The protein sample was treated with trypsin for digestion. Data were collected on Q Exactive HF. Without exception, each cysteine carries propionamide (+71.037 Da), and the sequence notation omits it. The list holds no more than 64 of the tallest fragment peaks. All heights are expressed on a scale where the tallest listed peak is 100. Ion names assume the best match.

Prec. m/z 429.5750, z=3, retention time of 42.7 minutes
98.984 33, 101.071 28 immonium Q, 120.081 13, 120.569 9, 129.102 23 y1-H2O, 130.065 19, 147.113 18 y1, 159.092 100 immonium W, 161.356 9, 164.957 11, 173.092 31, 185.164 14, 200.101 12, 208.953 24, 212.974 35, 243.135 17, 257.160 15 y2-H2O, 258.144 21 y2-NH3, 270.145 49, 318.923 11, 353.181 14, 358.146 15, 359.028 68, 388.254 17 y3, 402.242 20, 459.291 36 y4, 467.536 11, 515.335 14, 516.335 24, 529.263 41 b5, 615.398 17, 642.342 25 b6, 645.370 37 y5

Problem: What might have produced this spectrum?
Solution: KVEGDIWALQK
P(correct): 0.99